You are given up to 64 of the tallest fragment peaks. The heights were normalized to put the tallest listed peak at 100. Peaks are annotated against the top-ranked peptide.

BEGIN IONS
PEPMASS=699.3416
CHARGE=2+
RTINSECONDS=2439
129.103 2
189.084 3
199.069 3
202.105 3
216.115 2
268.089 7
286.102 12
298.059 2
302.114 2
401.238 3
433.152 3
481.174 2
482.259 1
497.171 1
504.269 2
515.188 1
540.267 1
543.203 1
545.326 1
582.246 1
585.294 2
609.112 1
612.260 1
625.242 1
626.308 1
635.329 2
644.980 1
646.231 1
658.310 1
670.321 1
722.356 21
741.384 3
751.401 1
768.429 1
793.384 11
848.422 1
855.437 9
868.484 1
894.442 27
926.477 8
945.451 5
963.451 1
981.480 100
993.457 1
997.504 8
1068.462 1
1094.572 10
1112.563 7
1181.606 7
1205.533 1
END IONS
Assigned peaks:
1094.572 y10
189.084 b2
722.356 b7
981.480 b9
482.259 y9-H2O++
286.102 b3-H2O
963.451 b9-H2O
Likeliest peptide: TSDLFASCRKGDV-[Amidated]
Certainty: likely, 80%
Alternative assignments: none of these (long shot, 20%)
Precursor neutral mass: 1396.669 Da

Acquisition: The sample under study is from Homo sapiens. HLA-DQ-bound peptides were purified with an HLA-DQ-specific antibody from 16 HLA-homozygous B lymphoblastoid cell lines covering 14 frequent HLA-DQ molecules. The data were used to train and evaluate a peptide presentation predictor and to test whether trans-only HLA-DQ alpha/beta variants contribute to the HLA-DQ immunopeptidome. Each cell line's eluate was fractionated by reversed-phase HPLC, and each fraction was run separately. Experimental condition: run type: fraction series; strain: IHW09013; material: HLA-homozygous B lymphoblastoid cells; medium: RPMI with 15% fetal bovine serum and sodium pyruvate; extract: HLA-DQ-bound peptides (SPVL3 antibody affinity eluate); fraction: RP-HPLC fraction 19. The peptides were not produced by a protease digestion step. Run on TripleTOF 5600.